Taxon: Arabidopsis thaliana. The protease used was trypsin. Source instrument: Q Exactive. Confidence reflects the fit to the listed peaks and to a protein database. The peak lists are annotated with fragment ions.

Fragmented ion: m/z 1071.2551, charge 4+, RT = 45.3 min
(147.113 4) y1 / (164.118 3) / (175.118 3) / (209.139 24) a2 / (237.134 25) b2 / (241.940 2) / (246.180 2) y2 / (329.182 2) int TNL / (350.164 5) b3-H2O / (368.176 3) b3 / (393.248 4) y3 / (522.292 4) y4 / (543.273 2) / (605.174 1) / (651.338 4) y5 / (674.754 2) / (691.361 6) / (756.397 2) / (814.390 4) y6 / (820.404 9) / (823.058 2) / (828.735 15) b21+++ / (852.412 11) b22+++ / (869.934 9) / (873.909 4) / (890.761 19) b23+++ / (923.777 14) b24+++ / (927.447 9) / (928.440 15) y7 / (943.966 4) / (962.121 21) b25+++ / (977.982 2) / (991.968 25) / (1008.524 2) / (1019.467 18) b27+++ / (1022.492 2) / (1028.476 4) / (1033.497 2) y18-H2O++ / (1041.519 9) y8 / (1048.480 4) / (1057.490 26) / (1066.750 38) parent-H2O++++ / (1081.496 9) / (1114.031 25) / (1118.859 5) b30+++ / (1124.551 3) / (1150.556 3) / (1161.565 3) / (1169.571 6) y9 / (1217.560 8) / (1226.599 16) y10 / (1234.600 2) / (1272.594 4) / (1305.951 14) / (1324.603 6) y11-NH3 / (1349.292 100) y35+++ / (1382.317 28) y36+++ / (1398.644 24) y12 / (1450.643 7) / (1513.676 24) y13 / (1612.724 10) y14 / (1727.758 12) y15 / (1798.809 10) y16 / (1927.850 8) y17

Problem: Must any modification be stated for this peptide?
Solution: No reportable modification.

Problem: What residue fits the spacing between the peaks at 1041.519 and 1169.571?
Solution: The gap amounts to 128.052; the matching residue is glutamine (Q) at residue mass 128.059.

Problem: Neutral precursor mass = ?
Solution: It is 4280.991 Da, since (m/z − 1.00728) × 4 gives that value.

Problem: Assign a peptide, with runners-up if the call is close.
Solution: HVMTNLGEKLTDEEVEEMIREADVDGDGQINYEEFVK - 99%

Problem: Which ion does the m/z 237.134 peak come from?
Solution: Peak at m/z 237.134, assigned b2: the first 2 residues (HV), charge 1+.

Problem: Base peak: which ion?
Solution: The peak at m/z 1349.292 is the ion y35+++, which here means the last 35 residues (MTNLGEKLTDEEVEEMIREADVDGDGQINYEEFVK), charge 3+.

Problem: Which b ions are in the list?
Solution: b2, b3, b21, b22, b23, b24, b25, b27 and b30.